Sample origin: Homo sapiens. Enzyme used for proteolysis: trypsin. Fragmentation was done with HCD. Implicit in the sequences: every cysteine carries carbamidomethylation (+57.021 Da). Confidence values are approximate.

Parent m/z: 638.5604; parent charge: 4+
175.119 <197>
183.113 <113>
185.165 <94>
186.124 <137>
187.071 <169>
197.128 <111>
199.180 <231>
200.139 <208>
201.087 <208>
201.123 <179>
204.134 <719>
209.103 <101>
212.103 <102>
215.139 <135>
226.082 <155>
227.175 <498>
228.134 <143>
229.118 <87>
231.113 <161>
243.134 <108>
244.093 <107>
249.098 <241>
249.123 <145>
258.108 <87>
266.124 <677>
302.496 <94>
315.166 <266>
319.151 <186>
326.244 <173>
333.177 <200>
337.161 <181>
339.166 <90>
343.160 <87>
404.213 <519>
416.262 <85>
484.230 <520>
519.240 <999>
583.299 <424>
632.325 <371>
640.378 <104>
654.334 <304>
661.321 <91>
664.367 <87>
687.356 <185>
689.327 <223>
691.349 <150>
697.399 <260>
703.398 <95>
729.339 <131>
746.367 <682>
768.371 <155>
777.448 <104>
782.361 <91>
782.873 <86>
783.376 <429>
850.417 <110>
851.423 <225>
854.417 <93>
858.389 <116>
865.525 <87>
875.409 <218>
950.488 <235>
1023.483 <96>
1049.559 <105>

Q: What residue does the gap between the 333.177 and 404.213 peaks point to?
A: The distance between the peaks is 71.036, which fits the residue mass of alanine (A), 71.037.

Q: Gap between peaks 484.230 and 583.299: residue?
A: Between the peaks lies a gap of 99.069, matching valine (V), for which the residue mass is 99.068.

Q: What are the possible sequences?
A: HQAFVAELASHEGWLENIDAEGK (99%)

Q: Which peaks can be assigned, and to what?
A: y2-H2O 186.124 | EG internal 187.071 | NI-CO internal 200.139 | AE internal 201.087 | ID-CO internal 201.123 | y2 204.134 | EL-CO internal 215.139 | EN-H2O internal 226.082 | NI internal 228.134 | ID internal 229.118 | EL internal 243.134 | EN internal 244.093 | b2-NH3 249.098 | AEG internal 258.108 | b2 266.124 | y3-H2O 315.166 | b3-H2O 319.151 | y3 333.177 | b3 337.161 | NID internal 343.160 | y4 404.213 | b4 484.230 | y5 519.240 | b5 583.299 | y6 632.325 | b6 654.334 | b13^2+ 689.327 | y7-NH3 729.339 | y7 746.367 | b7 783.376 | y8-NH3 858.389 | y8 875.409

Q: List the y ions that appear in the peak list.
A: y2, y3, y4, y5, y6, y7 and y8.

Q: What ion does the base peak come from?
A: m/z 519.240 represents y5, namely the last 5 residues (DAEGK), charge 1+.